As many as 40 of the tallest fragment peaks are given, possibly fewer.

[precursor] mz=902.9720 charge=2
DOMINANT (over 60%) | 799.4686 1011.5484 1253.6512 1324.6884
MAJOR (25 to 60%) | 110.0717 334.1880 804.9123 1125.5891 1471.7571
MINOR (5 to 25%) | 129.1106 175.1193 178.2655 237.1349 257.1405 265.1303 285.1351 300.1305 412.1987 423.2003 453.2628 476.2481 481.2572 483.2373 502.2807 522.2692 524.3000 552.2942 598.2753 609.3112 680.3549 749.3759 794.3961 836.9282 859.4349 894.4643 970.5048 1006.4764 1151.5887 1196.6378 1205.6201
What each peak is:
- y1, 175.1193
- y4, 476.2481
- y7, 799.4686
- y9, 1011.5484
- y10, 1125.5891
- y11, 1196.6378
- y12, 1253.6512
- y13, 1324.6884
- y14, 1471.7571
- y15++, 804.9123
- b3, 334.1880
- b4, 481.2572
- b5, 552.2942
- b6, 609.3112
- b7, 680.3549
- b8, 794.3961
- b10, 1006.4764
- a4, 453.2628
- a5, 524.3000
- precursor-NH3++, 894.4643
- VH internal, 237.1349
- HF-CO internal, 257.1405
- HF internal, 285.1351
- H immonium, 110.0717
Putative peptide: PVHFAGANPDPILATER
P(correct): 99%
Mods: none; Chemical formula: C81H125N23O24; Mass error: +1.5 ppm; Explained intensity: 80%; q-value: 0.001; Protein: Probable molecular chaperone heat shock protein, Hsp70 family (RHE_CH01303, Q2KAM8); Location: 133-149; Protein's organism: Rhizobium etli

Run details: Derived from Rhizobium etli CFN 42. Sample details: strain: CFN42; material: free-living cells; setting: free-living culture; time: 6 h growth; medium: minimal medium with ammonium chloride and succinate. Protease: trypsin. Mass spectrometer: LTQ. Fragmentation method: HCD.